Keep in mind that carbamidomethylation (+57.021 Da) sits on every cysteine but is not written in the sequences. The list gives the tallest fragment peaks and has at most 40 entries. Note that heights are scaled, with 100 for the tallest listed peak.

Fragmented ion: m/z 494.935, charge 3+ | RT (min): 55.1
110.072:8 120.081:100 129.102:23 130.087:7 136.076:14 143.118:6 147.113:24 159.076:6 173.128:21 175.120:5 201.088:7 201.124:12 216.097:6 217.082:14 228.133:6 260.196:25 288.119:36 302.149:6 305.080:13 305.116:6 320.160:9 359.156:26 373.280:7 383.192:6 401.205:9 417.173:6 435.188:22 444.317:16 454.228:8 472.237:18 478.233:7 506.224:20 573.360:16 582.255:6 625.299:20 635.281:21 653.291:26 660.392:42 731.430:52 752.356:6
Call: (fo)-KYDAFVASEALIK
Probability correct: 90%
Lower-ranked matches: none found
Mods: formylation on the N-terminus
Theoretical neutral mass: 1481.7766 Da
Intensity explained: 82%
Bonds covered: 11 of 12
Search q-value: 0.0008
Protein match: Ribosomal protein (SMACR_06705, A0A8S8ZX73)
Stretches of unproven order: K1-Y2
Peak annotations: immonium F = 120.081, a1 = 129.102, y1-NH3 = 130.087, immonium Y = 136.076, y1 = 147.113, int AS = 159.076, int EA = 201.088, int SE = 217.082, y2 = 260.196, int ASE = 288.119, b2-H2O = 302.149, b2 = 320.160, int ASEA = 359.156, y3 = 373.280, int SEAL = 401.205, b3-H2O = 417.173, b3 = 435.188, y4 = 444.317, a4 = 478.233, b4 = 506.224, y5 = 573.360, a5 = 625.299, b5-H2O = 635.281, b5 = 653.291, y6 = 660.392, y7 = 731.430, b6 = 752.356

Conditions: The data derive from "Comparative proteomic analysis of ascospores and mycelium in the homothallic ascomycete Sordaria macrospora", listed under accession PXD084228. Biological source: Sordaria macrospora. Sample conditions: genotype: wild type; medium: SWG medium. Proteolysis: trypsin. Fragmentation was carried out by HCD, with Q Exactive HF as the instrument.